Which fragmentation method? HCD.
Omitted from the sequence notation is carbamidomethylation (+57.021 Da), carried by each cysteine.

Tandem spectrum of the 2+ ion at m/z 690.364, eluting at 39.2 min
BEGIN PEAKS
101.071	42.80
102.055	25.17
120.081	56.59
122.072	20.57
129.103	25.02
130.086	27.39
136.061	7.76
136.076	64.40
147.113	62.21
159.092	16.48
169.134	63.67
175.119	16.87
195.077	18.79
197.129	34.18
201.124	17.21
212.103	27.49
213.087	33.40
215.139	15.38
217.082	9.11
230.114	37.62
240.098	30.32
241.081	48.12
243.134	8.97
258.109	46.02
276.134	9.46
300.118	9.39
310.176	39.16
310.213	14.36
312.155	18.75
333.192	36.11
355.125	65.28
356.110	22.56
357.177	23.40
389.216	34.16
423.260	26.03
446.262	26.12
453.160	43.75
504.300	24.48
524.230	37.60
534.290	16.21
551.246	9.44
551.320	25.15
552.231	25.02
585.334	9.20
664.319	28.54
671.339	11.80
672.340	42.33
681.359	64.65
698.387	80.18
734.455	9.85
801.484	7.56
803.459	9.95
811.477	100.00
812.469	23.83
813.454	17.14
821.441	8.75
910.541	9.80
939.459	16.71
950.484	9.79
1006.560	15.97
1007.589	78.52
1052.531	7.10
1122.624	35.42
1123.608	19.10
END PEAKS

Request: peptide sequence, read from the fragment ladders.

The neutral mass of the precursor (m/z 690.364, 2+) is 1378.713 Da.

Reading the y ions from the C-terminus, with water plus a proton (19.018) as the start:
y1 147.113: +128.095 = K
y2 310.176: +163.063 = Y
y3 423.260: +113.084 = L/I
y4 551.320: +128.060 = Q
y5 698.387: +147.067 = F
y6 811.477: +113.090 = L/I
y7 910.541: +99.064 = V
y8 1007.589: +97.048 = P
y9 1122.624: +115.035 = D
Delta (MH+ - last y): 257.10 = a gap that fits A + W, or C(+57.02) + P, or E + Q (order open)

Combined: [257.10 Da]DPVLFQLYK. These steps give only the mass of each gap. Any L could be I.

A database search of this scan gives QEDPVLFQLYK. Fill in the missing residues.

257.10 = QE (calculated 257.101)
Calculated mass 1378.713 Da; observed 1378.713 Da.

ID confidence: 99%
Annotation: 101.071 a1 | 102.055 Imm-E | 120.081 Imm-F | 129.103 y1-H2O | 130.086 y1-NH3 | 136.076 Imm-Y | 147.113 y1 | 169.134 internal-PV-CO | 197.129 internal-PV | 213.087 internal-DP | 230.114 a2 | 240.098 b2-H2O | 241.081 b2-NH3 | 258.109 b2 | 276.134 internal-FQ | 310.176 y2 | 310.213 internal-PVL | 312.155 internal-DPV | 355.125 b3-H2O | 356.110 b3-NH3 | 389.216 internal-LFQ | 423.260 y3 | 453.160 b4-NH3 | 504.300 y8++ | 534.290 y4-NH3 | 551.246 b5-H2O | 551.320 y4 | 552.231 b5-NH3 | 681.359 p-H2O++ | 698.387 y5 | 811.477 y6 | 910.541 y7 | 939.459 b8-H2O | 1007.589 y8 | 1122.624 y9